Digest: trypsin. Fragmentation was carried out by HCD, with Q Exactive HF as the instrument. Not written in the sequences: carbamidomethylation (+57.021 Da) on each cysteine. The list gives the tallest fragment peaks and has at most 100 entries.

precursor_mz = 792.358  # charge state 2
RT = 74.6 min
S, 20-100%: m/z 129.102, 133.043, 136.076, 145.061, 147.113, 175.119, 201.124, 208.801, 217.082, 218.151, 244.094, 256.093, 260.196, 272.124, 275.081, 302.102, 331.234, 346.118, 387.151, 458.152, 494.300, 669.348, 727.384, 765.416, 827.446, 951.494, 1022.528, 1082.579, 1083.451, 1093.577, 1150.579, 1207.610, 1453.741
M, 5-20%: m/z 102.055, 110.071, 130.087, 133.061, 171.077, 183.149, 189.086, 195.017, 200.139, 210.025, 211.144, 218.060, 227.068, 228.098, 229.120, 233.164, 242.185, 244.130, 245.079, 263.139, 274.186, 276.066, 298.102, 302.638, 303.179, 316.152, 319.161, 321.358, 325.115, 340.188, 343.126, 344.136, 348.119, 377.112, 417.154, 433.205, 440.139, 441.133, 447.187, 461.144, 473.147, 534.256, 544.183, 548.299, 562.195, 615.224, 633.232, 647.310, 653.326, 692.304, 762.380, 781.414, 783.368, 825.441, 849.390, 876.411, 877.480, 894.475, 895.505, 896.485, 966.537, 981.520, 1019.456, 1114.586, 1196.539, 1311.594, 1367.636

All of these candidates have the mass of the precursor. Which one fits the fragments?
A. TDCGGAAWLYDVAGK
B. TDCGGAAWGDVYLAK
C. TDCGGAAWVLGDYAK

B; TDCGGAAWGDVYLAK.

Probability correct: 0.99
Fragment ions: 129.10 -> y1-H2O, 130.09 -> y1-NH3, 133.04 -> imm C(cam), 136.08 -> imm Y, 147.11 -> y1, 189.09 -> a2, 200.14 -> y2-H2O, 201.12 -> y2-NH3, 217.08 -> b2, 218.15 -> y2, 272.12 -> int. GDV, 275.08 -> int. CGG, 331.23 -> y3, 346.12 -> int. CGGA, 377.11 -> b3, 473.15 -> b5-H2O, 494.30 -> y4, 544.18 -> b6-H2O, 562.20 -> b6, 615.22 -> b7-H2O, 633.23 -> b7, 765.42 -> y7, 951.49 -> y8, 1022.53 -> y9, 1093.58 -> y10, 1150.58 -> y11, 1207.61 -> y12, 1367.64 -> y13